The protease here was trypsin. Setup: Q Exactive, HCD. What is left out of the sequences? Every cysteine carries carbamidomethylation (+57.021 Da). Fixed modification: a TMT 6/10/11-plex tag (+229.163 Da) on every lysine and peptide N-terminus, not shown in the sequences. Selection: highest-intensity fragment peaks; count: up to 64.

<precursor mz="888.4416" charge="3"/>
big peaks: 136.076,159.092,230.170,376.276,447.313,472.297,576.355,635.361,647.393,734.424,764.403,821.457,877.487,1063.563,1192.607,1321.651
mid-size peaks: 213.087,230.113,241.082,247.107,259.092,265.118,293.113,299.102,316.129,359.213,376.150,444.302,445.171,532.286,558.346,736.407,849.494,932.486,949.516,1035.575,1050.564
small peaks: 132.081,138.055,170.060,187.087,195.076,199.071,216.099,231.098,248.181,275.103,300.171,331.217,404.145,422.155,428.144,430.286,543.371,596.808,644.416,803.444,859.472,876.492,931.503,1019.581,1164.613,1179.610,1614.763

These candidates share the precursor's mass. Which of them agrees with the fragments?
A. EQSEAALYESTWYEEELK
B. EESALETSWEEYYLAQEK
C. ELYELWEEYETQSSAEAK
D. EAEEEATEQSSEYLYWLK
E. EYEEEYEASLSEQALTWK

Option C. How many b and y ions match? 3 for A, 2 for B, 17 for C, 2 for D and 2 for E.

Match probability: 99%
Interpreted peaks:
- 877.487: b5
- 764.403: b4
- 447.313: y2
- 376.276: y1
- 159.092: Imm-W
- 821.457: y6
- 734.424: y5
- 576.355: y3
- 136.076: Imm-Y
- 230.170: tag ion
- 1063.563: b6
- 1321.651: b8
- 1192.607: b7
- 647.393: y4
- 472.297: b2
- 635.361: b3
- 359.213: b1
- 259.092: int(EE)
- 293.113: int(YE)
- 265.118: int(YE-CO)
- 316.129: int(WE)
- 230.113: int(TQ)
- 1050.564: y8
- 736.407: a4
- 1035.575: a6
- 241.082: int(EE-H2O)
- 949.516: y7
- 849.494: a5
- 445.171: int(WEE)
- 213.087: int(ET-H2O)
- 558.346: y3-H2O
- 932.486: y7-NH3
- 444.302: a2
- 331.217: a1
- 275.103: int(YE-H2O)
- 1179.610: y9
- 803.444: y6-H2O
- 231.098: int(ET)
- 430.286: y2-NH3
- 300.171: int(LW)
- 1164.613: a7
- 422.155: int(EEY)
- 859.472: b5-H2O
- 216.099: int(QS)
- 404.145: int(EEY-H2O)
- 931.503: y7-H2O